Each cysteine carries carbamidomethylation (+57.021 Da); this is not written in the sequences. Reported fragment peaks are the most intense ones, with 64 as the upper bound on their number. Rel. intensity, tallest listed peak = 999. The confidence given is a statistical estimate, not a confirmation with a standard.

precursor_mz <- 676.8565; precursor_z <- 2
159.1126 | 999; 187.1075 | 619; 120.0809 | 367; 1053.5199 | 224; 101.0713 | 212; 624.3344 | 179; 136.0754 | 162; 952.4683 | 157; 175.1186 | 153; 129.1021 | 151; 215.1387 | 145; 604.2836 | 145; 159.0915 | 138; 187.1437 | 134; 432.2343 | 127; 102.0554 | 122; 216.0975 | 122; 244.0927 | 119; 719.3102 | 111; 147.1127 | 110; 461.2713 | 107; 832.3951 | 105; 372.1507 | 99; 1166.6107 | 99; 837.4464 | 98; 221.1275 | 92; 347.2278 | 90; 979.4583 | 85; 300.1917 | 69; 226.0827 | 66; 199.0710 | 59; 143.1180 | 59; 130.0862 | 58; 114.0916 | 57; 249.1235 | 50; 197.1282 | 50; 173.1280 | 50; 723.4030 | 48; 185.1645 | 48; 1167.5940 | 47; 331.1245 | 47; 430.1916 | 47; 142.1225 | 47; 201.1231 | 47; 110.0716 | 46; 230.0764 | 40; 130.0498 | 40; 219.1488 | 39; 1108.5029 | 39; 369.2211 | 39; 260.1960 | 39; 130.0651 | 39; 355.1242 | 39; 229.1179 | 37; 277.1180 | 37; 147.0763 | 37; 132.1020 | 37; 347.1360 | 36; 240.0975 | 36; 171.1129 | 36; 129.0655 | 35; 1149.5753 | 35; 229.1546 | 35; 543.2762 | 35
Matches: {"SVLTDNVYNSLK": "high, 99%"}
Modified residues: none; Calculated mass: 1351.6983 Da; Precursor error: +0.1 ppm; Explained intensity: 55%; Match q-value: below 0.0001; Neutral mass: 1351.698 Da
Labelled peaks: a2 = 159.1126, b2 = 187.1075, y9 = 1053.5199, y5 = 624.3344, imm(Y) = 136.0754, y8 = 952.4683, y1-H2O = 129.1021, internal-LT = 215.1387, internal-LT-CO = 187.1437, y1 = 147.1127, y4 = 461.2713, y10 = 1166.6107, y7 = 837.4464, y3 = 347.2278, b3 = 300.1917, y1-NH3 = 130.0862, internal-LT-H2O = 197.1282, internal-SL-CO = 173.1280, y6 = 723.4030, internal-TDN = 331.1245, internal-TDNV = 430.1916, internal-SL = 201.1231, internal-DN = 230.0764, y2 = 260.1960, y10-NH3 = 1149.5753

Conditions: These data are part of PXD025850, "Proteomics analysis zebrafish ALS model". The origin of the sample is Danio rerio. Sample conditions: material: whole larvae; time: 6 days post fertilization. Protease for the digest: trypsin. For these measurements the instrument was Q Exactive.